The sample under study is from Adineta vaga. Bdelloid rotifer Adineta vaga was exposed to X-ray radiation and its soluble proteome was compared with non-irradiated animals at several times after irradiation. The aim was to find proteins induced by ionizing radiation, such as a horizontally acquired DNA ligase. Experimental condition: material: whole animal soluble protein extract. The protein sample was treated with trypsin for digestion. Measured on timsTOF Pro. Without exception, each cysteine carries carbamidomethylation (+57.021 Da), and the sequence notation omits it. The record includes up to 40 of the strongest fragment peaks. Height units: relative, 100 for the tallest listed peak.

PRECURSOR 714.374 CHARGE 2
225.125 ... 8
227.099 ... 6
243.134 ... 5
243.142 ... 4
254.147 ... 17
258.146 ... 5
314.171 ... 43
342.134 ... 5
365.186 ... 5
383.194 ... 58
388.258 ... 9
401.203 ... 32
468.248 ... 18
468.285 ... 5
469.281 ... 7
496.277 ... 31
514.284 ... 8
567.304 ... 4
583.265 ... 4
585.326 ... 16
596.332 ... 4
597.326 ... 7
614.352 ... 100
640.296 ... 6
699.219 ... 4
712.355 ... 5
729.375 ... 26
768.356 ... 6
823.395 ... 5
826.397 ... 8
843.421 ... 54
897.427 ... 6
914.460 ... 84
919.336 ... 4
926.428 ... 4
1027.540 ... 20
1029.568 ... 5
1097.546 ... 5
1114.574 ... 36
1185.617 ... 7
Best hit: [Acetyl]-SLASLANDPELQK, 99%
Formula: C61H102N16O23
Calculated mass: 1426.7304 Da
Explained intensity: 87%
Bond coverage: 8 of 12
Neutral mass: 1426.733 Da
Ion assignments: 225.125 -> b2-18; 243.134 -> b2; 258.146 -> y2-17; 314.171 -> b3; 383.194 -> b4-18; 388.258 -> y3; 401.203 -> b4; 468.248 -> internal PELQ; 496.277 -> b5-18; 514.284 -> b5; 585.326 -> b6; 596.332 -> y5-18; 597.326 -> y5-17; 614.352 -> y5; 712.355 -> y6-17; 729.375 -> y6; 826.397 -> y7-17; 843.421 -> y7; 897.427 -> y8-17; 914.460 -> y8; 1027.540 -> y9; 1097.546 -> y10-17; 1114.574 -> y10; 1185.617 -> y11